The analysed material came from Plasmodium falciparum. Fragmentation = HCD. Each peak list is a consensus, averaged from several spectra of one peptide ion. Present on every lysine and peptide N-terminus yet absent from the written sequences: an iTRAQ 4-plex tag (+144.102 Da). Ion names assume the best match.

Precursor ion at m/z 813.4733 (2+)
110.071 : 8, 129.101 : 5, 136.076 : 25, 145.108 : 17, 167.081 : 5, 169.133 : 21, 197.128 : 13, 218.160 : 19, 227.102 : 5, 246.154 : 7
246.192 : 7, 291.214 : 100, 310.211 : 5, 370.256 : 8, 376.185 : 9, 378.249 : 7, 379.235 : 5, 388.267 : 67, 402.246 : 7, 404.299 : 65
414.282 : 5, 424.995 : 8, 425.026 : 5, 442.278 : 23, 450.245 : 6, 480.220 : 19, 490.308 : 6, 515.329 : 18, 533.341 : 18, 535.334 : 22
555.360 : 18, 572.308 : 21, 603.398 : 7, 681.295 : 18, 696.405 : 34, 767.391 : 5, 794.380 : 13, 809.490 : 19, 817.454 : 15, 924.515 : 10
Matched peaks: 291.214 -> y1; 404.299 -> y2; 696.405 -> y4; 136.076 -> imm(Y); 442.278 -> b3; 169.133 -> internal-PV-CO; 572.308 -> internal-PVLFD; 218.160 -> a1; 809.490 -> y5; 515.329 -> y3-H2O; 533.341 -> y3; 555.360 -> b4; 145.108 -> whole tag; 817.454 -> b6; 197.128 -> internal-PV; 924.515 -> y6; 376.185 -> internal-LFD; 246.154 -> b1; 414.282 -> a3; 310.211 -> internal-PVL
Candidate sequences:
1. TPVLFDIYEIK: confident, 99%
Elemental formula: C73[13C]6H124N14[15N]2O20; Explained intensity: 66%; Bond coverage: 9 of 10; Residues whose order the peaks leave open: P2-V3